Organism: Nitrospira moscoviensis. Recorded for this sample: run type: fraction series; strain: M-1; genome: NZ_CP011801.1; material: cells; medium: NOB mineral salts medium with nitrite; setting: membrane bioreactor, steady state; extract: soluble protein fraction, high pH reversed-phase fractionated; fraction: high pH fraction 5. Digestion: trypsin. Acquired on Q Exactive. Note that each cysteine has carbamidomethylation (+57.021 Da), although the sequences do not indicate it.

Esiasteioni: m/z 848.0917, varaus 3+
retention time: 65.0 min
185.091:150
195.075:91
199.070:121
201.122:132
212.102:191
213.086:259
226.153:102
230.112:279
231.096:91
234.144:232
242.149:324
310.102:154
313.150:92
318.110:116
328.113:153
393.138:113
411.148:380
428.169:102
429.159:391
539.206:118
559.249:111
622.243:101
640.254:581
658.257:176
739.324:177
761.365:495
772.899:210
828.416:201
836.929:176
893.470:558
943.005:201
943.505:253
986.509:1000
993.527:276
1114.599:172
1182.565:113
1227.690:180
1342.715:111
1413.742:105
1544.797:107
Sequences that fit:
1. [Gln->pyro-Glu]-QSETQTVLQMADLKPKPATEESK (prob. 99%)
Mods: cyclisation to pyroglutamate on the N-terminus | Error: -3.9 ppm | Matched intensity: 88% | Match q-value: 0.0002 | Protein match: Putative Nitrite oxidoreductase, cytochrome c containing membrane subunit (NITMOv2_3640, A0A0K2GHE3) | Precursor neutral mass: 2541.253 Da
Interpreted peaks:
199.070 b(2)
201.122 internal TV
212.102 internal TQ-18
213.086 internal ET-18
226.153 internal KP
230.112 internal TQ
231.096 internal ET
234.144 y(2)
242.149 internal LQ
310.102 b(3)-18
318.110 internal MAD
328.113 b(3)
411.148 b(4)-18
429.159 b(4)
539.206 b(5)-18
640.254 b(6)-18
739.324 b(7)-18
761.365 y(7)
772.899 y(14)(2+)
828.416 y(15)-17(2+)
836.929 y(15)(2+)
893.470 y(16)(2+)
943.005 y(17)(2+)
943.505 y(17)(2+) 13C
986.509 y(9)
993.527 y(18)(2+)
1114.599 y(10)
1227.690 y(11)
1342.715 y(12)
1413.742 y(13)
1544.797 y(14)